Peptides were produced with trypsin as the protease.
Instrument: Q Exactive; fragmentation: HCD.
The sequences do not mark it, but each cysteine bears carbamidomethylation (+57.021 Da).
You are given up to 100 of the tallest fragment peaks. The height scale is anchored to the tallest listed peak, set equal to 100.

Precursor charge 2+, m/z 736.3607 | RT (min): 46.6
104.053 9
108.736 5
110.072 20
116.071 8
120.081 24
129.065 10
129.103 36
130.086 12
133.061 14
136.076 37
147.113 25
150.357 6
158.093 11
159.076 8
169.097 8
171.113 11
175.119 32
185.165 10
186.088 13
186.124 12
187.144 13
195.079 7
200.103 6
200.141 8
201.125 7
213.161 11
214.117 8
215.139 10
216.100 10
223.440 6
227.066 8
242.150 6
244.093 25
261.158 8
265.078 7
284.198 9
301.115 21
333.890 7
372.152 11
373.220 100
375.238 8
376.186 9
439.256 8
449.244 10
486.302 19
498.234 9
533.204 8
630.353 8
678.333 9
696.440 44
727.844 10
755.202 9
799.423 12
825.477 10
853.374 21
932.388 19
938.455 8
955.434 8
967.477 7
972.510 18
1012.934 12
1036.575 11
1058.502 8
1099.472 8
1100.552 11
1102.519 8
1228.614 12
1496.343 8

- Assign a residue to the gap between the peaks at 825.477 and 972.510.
  The match is methionine (M) with oxidation: gap 147.033, residue mass 147.035.

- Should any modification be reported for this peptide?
  Yes. Modification entry: oxidation on M6.

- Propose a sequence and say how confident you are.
  1. DQGAQM[Oxidation]EPLLPTR	0.90

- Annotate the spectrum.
  373.220: y3
696.440: y6
175.119: y1
244.093: b2
301.115: b3
486.302: y4
972.510: y8
1036.575: y9-CH4SO
372.152: b4
158.093: y1-NH3
216.100: a2
825.477: y7
727.844: prec-NH3^2
104.053: M immonium
227.066: b2-NH3

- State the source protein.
  Sodium-driven chloride bicarbonate exchanger (Slc4a10, Q5DTL9), residues 5 to 17.